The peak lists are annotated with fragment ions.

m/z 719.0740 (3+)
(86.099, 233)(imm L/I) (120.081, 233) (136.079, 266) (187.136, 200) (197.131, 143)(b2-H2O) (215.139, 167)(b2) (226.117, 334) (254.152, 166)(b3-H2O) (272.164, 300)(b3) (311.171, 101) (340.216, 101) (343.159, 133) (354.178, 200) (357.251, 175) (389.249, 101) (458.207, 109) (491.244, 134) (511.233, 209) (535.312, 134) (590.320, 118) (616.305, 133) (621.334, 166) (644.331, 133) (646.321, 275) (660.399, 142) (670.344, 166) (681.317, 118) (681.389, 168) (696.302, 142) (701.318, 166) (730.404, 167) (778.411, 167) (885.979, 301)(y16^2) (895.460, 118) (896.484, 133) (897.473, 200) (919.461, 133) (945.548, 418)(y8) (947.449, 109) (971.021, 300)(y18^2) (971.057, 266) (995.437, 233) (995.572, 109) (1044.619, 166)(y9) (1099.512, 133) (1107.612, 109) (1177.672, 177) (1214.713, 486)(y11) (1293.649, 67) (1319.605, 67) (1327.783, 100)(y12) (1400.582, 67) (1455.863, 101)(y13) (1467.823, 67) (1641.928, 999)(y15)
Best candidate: LTGLEGEQLGIVSLREALEK 90%
Mods: none
Chemical formula: C94H163N25O32
Calculated mass: 2154.1896 Da
Precursor mass error: +4.9 ppm
Cleavages seen: 9 of 19
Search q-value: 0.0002
From protein: Translation initiation factor IF-3 (infC, P0A709)
Neutral mass: 2154.200 Da
Residues whose order the peaks leave open: L1-T2, G6-E7, G10-I11, S13-K20

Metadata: Source species: Escherichia coli. Recorded for this sample: extract: phosphopeptide enrichment. Peptides were generated by digestion with trypsin. Instrument | TripleTOF 5600.